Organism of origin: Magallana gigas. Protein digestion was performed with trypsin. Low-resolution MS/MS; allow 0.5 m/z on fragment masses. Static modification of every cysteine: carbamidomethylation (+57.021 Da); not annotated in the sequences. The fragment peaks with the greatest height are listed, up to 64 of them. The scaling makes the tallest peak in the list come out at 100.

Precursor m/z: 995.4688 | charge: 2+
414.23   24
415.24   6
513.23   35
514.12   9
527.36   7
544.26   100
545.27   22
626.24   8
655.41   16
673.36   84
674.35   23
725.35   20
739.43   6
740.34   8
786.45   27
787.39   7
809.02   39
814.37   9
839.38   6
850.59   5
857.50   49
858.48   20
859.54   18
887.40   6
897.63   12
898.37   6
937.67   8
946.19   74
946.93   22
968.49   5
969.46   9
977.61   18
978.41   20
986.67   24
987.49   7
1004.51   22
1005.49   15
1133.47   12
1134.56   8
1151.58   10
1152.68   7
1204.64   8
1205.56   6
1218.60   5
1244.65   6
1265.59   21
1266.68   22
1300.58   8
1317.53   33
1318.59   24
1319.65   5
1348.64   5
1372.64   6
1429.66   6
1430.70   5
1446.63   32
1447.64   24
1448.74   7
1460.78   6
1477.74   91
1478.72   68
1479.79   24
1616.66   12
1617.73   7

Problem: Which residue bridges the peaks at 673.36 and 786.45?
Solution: Between the peaks lies a gap of 113.09, matching leucine or isoleucine (L/I), for which the residue mass is 113.08.

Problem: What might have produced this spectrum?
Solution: VPGSGDPDNFFAIEPTNGR [99%]

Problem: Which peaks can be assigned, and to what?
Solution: 513.23 -> b6 | 514.12 -> b6 13C | 527.36 -> y5-NH3 | 544.26 -> y5 | 545.27 -> y5 13C | 655.41 -> y6-H2O | 673.36 -> y6 | 674.35 -> y6 13C | 725.35 -> b8 | 739.43 -> y13(2+) | 786.45 -> y7 | 787.39 -> y7 13C | 839.38 -> b9 | 857.50 -> y8 | 858.48 -> y8 13C | 897.63 -> y17(2+) | 946.19 -> y18(2+) | 968.49 -> b10-H2O | 969.46 -> b10-NH3 | 986.67 -> parent-H2O(2+) | 1004.51 -> y9 | 1005.49 -> y9 13C | 1133.47 -> b11 | 1151.58 -> y10 | 1152.68 -> y10 13C | 1204.64 -> b12 | 1205.56 -> b12 13C | 1265.59 -> y11 | 1300.58 -> b13-NH3 | 1317.53 -> b13 | 1318.59 -> b13 13C | 1429.66 -> b14-NH3 | 1430.70 -> b14-NH3 13C | 1446.63 -> b14 | 1447.64 -> b14 13C | 1460.78 -> y13-NH3 | 1477.74 -> y13 | 1478.72 -> y13 13C

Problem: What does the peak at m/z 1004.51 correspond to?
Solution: It is y9 at m/z 1004.51: the last 9 residues (FAIEPTNGR), charge 1+.

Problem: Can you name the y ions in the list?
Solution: y5, y6, y7, y8, y9, y10, y11, y13, y17 and y18.